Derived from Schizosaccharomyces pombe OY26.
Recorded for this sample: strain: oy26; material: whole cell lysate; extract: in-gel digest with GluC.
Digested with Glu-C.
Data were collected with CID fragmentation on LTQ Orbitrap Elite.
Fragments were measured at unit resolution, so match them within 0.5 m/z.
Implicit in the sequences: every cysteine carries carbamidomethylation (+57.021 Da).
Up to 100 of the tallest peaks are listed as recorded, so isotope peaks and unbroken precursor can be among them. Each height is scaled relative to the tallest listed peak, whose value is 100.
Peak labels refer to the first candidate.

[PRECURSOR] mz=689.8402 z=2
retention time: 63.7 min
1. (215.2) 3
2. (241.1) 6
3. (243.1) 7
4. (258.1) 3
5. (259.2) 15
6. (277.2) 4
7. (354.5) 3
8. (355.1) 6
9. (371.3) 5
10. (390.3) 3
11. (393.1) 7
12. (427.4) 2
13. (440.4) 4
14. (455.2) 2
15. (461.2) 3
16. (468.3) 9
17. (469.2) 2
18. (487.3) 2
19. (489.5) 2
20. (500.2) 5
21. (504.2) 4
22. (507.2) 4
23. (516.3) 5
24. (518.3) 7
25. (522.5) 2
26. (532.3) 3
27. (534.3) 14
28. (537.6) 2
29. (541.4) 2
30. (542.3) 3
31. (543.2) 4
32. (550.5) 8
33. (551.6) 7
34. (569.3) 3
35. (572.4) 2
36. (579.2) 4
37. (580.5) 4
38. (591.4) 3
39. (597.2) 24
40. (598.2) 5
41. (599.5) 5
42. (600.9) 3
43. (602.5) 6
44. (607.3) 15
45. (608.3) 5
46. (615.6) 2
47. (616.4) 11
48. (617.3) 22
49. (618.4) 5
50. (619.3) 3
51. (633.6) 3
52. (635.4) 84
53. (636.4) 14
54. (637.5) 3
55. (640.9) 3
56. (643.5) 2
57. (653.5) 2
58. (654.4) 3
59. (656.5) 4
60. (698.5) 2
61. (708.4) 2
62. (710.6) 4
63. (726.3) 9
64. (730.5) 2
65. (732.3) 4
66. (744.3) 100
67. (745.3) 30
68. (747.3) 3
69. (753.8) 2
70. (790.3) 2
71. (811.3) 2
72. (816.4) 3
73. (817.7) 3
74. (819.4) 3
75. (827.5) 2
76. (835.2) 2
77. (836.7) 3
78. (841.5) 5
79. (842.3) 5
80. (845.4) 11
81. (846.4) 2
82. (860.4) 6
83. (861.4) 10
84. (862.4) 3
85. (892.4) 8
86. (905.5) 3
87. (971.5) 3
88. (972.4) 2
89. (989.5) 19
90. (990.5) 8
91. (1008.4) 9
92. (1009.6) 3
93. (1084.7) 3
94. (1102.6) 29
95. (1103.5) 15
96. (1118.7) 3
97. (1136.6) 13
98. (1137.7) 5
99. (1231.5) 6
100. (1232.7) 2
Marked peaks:
y2 +EE	277.2
y4 +QI	518.3
y6 +PE	744.3
y7 +T	845.4
y8 +Y	1008.4
y9 +K	1136.6
b2 +IE	243.1
b3 +K	371.3
b4 +Y	534.3
b5 +T	635.4
b7 +PE	861.4
b8 +Q	989.5
b9 +I	1102.6
b10 +E	1231.5
b10^2	616.4
y4-H2O	500.2
y6-H2O	726.3
b4-H2O	516.3
b5-H2O	617.3
b8-H2O	971.5
a2	215.2
a5 or b10-H2O^2	607.3
b5 isotope	636.4
y6 isotope	745.3
y7 isotope	846.4
b7 isotope	862.4
y8 isotope	1009.6
b9 isotope	1103.5
y9 isotope	1137.7
b10 isotope	1232.7
Top hit: IEKYTPEQIEE
Reliability: high, 99%
Molecular formula: C61H95N13O23; Calculated mass: 1377.6664 Da; Precursor mass error: -0.4 ppm; Explained intensity: 62%; Cleavages seen: 8 of 10; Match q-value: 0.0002; Protein match: Glutathione synthetase large chain (gsa1, P35669); Residues: 3-13; Measured neutral mass: 1377.666 Da; Order not fixed by the main ion series: I1-E2, P6-E7